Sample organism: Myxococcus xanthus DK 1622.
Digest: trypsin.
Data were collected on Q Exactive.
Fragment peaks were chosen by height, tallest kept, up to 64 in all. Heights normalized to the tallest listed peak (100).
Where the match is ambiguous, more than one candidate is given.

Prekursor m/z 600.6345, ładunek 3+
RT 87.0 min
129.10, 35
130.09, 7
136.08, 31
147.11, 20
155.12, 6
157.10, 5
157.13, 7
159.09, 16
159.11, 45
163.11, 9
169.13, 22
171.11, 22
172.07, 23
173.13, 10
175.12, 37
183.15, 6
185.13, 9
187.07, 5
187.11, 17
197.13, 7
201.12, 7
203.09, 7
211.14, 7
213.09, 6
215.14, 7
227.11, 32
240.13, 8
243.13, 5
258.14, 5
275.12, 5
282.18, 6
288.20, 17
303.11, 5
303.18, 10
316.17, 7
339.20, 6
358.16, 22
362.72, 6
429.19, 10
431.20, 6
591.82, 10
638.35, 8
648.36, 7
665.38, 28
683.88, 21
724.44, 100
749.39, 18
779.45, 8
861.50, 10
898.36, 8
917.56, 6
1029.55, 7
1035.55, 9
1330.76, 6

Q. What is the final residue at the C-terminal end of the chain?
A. R, arginine.

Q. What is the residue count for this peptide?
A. It has 17 residues.

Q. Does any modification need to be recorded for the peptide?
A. No reportable modification.

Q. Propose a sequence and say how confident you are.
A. GGGMMALFSSHPPLELR, probability 99%

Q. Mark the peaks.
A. y6 = 724.44, y1 = 175.12, b3 = 172.07, y12 2+ = 683.88, y13 2+ = 749.39, y2 = 288.20, y10 2+ = 591.82, y7 = 861.50, y9 = 1035.55, y11 2+ = 648.36, int. MAL = 316.17, y6 2+ = 362.72, b4 = 303.11, a4 = 275.12

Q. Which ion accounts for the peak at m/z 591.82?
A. At m/z 591.82 the ion is y10 2+, which denotes the last 10 residues (FSSHPPLELR), charge 2+.

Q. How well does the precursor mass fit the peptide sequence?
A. The theoretical value, m/z 600.6359, yields a relative error of -2.3 ppm.

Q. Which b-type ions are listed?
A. b3 and b4.